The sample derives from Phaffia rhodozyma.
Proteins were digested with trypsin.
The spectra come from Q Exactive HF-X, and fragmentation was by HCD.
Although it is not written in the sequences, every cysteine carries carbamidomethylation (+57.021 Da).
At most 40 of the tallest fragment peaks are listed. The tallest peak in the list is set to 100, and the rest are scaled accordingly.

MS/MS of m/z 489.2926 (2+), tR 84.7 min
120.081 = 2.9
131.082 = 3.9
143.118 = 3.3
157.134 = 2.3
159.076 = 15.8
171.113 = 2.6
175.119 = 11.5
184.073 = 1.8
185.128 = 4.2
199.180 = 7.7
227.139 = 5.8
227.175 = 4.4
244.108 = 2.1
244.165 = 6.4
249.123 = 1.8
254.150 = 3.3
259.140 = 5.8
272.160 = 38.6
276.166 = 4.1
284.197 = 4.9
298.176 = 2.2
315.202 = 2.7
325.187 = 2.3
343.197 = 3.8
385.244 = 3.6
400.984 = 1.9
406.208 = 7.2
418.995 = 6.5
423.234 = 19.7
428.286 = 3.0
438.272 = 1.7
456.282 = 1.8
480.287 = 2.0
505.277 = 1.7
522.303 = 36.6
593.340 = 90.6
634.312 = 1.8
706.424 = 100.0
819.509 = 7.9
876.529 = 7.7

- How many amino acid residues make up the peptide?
  It has 9 residues.

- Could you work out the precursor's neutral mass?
  Using (m/z − 1.00728) × 2, the mass is 976.571 Da.

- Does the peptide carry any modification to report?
  None.

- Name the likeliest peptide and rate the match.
  1) TGILAVFTR [99%]

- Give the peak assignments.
  706.42 (y6), 593.34 (y5), 272.16 (b3), 522.30 (y4), 423.23 (y3), 159.08 (b2), 175.12 (y1), 819.51 (y7), 199.18 (int IL-CO), 876.53 (y8), 406.21 (y3-NH3), 244.17 (a3), 259.14 (y2-NH3), 284.20 (int GIL), 227.18 (int IL), 185.13 (int LA), 276.17 (y2), 131.08 (a2), 385.24 (b4), 254.15 (b3-H2O), 143.12 (int GI-CO), 428.29 (a5), 120.08 (imm F), 171.11 (int GI), 157.13 (int LA-CO), 480.29 (prec-H2O++), 249.12 (int FT), 456.28 (b5), 438.27 (b5-H2O), 505.28 (y4-NH3)

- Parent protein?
  WD40-repeat-containing subunit of the 18S rRNA processing complex (A0A0F7ST60), residues 76 to 84.

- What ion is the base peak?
  m/z: 706.424 | Ion: y6 | Description: the last 6 residues (LAVFTR), charge 1+

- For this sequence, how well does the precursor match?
  The expected m/z is 489.2926, making the error +0.1 ppm.

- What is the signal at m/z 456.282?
  m/z 456.282 is identified as b5, representing the first 5 residues (TGILA), charge 1+.